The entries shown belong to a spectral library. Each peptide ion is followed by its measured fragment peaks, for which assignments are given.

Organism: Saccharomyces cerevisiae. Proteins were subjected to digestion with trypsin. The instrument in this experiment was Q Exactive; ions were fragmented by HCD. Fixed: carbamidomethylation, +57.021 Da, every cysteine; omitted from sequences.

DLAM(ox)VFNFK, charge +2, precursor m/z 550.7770
84.0455:8%
84.0816:13% = imm(K-NH3)
86.0925:4%
86.0972:100% = imm(L/I)
86.1021:8%
89.7739:5%
102.0559:6%
109.4026:4%
110.0714:8%
120.0813:19% = imm(F)
120.8416:4%
121.2209:4%
123.0807:6%
129.1028:7% = y1-H2O
130.0649:9%
136.0756:22%
138.0549:6%
141.1025:6%
147.1134:12% = y1
155.0812:6%
159.0913:25%
169.0866:5%
175.1191:6%
199.1812:8%
201.1238:47% = a2
219.0795:10% = internal AM(ox)
227.1752:6%
229.1185:20% = b2
280.1663:5%
294.1813:6% = y2
351.2025:13%
358.7903:4%
408.2236:9% = y3
436.7243:7% = y7²⁺
438.1961:13%
480.2434:25%
518.7803:7% = precursor-CH4SO²⁺
523.2885:13%
555.2955:14% = y4
599.3910:7%
654.3580:15% = y5
801.3922:11% = y6
808.4243:6%
872.4267:8% = y7
875.5273:9%
963.4868:6%
ID confidence: very strong, 99%